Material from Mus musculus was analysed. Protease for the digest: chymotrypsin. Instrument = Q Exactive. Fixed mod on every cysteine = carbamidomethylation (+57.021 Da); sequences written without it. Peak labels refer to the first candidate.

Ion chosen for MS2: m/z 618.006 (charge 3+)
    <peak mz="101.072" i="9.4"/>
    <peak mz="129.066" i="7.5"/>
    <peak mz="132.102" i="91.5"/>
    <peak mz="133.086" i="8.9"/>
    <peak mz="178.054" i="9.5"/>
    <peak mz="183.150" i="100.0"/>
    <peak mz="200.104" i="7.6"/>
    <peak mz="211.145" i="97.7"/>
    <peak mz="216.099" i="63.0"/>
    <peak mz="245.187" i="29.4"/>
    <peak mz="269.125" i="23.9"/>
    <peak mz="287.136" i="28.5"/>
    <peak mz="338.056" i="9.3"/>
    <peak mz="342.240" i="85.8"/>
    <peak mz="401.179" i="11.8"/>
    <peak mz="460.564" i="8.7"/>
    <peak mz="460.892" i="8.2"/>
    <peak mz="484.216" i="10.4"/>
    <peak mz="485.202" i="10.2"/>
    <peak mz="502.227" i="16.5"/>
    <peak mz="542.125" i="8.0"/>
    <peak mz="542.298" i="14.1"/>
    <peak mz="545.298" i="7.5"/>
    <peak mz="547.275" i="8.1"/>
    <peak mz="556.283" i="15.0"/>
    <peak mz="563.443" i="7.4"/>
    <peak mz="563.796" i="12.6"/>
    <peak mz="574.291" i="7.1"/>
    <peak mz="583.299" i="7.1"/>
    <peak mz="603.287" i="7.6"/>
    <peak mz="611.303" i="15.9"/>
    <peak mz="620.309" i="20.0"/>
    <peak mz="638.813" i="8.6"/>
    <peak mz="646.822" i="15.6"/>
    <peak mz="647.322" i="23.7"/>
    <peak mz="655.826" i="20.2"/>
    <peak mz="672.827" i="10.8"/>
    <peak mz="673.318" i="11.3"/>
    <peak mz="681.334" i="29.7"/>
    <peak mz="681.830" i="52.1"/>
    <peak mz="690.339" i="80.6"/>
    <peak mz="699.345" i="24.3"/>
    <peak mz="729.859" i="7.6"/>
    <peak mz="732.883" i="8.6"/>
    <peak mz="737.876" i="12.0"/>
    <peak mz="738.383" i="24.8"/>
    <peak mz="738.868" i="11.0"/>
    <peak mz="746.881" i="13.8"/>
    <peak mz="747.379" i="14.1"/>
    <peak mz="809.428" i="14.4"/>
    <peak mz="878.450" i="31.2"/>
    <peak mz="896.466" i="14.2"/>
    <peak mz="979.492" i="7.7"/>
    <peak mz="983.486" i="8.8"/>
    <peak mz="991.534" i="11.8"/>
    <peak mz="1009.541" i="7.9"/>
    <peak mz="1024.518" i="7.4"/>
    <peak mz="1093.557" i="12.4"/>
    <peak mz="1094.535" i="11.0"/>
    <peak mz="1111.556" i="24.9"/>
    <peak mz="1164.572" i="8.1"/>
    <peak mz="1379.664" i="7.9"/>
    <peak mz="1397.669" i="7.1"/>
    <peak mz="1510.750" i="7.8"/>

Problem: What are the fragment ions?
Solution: 101.07 is immonium Q, 132.10 is y1, 183.15 is int(LP-28), 200.10 is int(QA), 211.15 is int(LP), 216.10 is b2, 245.19 is y2, 269.13 is b3-18, 287.14 is b3, 342.24 is y3, 401.18 is b4, 484.22 is b5-18, 485.20 is b5-17, 502.23 is b5, 547.28 is b10-18^2+, 556.28 is b10^2+, 611.30 is b11-18^2+, 620.31 is b11^2+, 646.82 is b12-18^2+, 647.32 is b12-17^2+, 655.83 is b12^2+, 690.34 is b13-18^2+, 699.35 is b13^2+, 746.88 is b14-18^2+, 747.38 is b14-17^2+, 983.49 is b9, 1094.54 is b10-17, 1111.56 is b10, 1379.66 is b13-18

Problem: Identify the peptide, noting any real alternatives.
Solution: TNANTPDRLQQASLPLL (0.99)